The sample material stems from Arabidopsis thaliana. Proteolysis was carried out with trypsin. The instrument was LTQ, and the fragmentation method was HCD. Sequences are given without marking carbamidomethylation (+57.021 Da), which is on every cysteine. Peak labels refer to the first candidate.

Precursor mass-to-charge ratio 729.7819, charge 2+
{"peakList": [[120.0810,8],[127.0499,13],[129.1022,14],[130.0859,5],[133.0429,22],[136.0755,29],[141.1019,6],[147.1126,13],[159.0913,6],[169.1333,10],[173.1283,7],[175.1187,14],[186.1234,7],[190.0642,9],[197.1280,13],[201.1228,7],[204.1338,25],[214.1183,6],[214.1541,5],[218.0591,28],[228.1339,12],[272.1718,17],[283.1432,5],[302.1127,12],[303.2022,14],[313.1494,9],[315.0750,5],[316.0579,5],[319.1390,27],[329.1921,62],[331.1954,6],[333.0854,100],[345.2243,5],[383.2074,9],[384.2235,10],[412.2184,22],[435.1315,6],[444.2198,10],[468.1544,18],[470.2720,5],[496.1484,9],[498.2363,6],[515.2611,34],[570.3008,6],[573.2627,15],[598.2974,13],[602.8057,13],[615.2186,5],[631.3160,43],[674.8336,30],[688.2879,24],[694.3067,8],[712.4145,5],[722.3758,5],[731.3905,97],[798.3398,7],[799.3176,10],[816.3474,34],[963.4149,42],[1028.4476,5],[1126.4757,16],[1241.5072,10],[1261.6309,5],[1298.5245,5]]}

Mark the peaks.
b3 333.0854
y3 329.1921
y8 963.4149
y7 816.3474
Y immonium 136.0755
b2 218.0591
y6 688.2879
a1 133.0429
a4 468.1544
y2 272.1718
y9 1126.4757
y5 573.2627
y1 175.1187
y7-NH3 799.3176
y4 444.2198
y10 1241.5072
a2 190.0642
b4 496.1484
F immonium 120.0810
y7-H2O 798.3398
y11 1298.5245
b3-H2O 315.0750

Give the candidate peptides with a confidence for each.
CGDYFQDEDGPR
Chance of being right: 0.99

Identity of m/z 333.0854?
Assignment for m/z 333.0854: b3, i.e. the first 3 residues (CGD), charge 1+.

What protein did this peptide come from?
Protein-tyrosine-phosphatase PTP1 (PTP1, O82656), residues 175 to 186; it is shared, with other genes numbering 2.